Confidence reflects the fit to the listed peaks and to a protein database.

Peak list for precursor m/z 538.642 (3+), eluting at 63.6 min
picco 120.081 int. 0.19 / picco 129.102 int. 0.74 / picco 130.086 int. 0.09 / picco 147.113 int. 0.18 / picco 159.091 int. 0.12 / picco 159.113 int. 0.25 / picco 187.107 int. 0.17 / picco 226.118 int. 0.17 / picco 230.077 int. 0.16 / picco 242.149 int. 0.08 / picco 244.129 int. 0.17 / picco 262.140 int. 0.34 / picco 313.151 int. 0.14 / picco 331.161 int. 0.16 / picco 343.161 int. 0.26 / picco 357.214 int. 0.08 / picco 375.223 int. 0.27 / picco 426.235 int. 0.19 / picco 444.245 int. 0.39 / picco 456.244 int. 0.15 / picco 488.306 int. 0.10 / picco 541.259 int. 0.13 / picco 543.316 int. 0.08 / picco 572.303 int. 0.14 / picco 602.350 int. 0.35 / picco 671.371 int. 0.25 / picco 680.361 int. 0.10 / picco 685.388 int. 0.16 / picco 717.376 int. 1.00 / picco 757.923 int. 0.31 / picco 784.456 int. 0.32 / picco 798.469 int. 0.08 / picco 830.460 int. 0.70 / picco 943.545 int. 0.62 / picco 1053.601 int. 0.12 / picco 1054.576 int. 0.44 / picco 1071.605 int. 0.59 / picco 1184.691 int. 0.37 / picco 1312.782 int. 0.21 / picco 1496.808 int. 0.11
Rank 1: VSDKIQLIDNLLDK
Assignment confidence: near certain
Chemical formula: C71H124N18O24
Theoretical neutral mass: 1612.9036 Da
Explained intensity: 87%
Protein's organism: Sordaria macrospora
Precursor neutral mass: 1612.904 Da
Stretches of unproven order: none
Peak assignments: 129.10 = y(1)-H2O, 130.09 = y(1)-NH3, 147.11 = y(1), 159.11 = a(2), 187.11 = b(2), 230.08 = internal DN, 242.15 = internal IQ, 244.13 = y(2)-H2O, 262.14 = y(2), 313.15 = internal SDK-H2O, 331.16 = internal SDK, 343.16 = internal IDN, 357.21 = y(3)-H2O, 375.22 = y(3), 444.25 = internal SDKI, 456.24 = internal LIDN, 488.31 = y(4), 543.32 = b(5), 602.35 = y(5), 671.37 = b(6), 717.38 = y(6), 757.92 = y(13)++, 784.46 = b(7), 830.46 = y(7), 943.55 = y(8), 1053.60 = y(9)-H2O, 1054.58 = y(9)-NH3, 1071.61 = y(9), 1184.69 = y(10), 1312.78 = y(11)

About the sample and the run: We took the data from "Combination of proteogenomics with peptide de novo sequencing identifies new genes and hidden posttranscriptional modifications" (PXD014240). Organism: Sordaria macrospora. Sample conditions: strain: R19027 (wild type); genotype: wild type; genome: PRJNA391581; material: mycelium; time: 7 days; medium: BMM liquid medium; method: trypsin digestion, pH 8. The proteins underwent trypsin digestion.